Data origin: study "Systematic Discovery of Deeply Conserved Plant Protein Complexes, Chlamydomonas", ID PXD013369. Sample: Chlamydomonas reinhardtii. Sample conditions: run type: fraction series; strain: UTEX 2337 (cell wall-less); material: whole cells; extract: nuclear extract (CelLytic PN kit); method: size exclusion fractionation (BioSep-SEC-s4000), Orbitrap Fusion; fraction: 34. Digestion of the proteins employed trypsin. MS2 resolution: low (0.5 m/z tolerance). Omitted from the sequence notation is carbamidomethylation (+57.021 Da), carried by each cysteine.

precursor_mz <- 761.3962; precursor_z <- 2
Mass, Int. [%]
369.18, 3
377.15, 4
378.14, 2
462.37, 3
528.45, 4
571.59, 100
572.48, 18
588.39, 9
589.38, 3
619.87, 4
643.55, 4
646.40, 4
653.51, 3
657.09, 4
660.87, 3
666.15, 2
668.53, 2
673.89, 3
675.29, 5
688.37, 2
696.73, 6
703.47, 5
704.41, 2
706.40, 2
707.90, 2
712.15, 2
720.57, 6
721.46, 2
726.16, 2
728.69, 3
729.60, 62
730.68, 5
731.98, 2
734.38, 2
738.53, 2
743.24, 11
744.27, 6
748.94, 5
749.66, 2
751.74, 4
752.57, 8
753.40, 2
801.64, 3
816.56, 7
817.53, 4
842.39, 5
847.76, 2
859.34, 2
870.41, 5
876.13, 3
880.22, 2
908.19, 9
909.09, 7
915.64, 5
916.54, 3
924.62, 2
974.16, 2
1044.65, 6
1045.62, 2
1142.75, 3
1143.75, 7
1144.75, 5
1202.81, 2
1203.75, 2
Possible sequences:
* ATM[Oxidation]SAEVLDALTKR (99%)
Mods: oxidation on M3
Chemical formula: C63H112N18O23S
Explained intensity: 12%
Cleavages seen: 5 of 13
Ion assignments: y5 (588.39) | y6 (703.47) | y7 (816.56) | y8 (915.64) | y9 (1044.65) | b7 (706.40) | b7-H2O (688.37) | parent-H2O++ (752.57) | y6 13C (704.41) | y7 13C (817.53) | y9 13C (1045.62)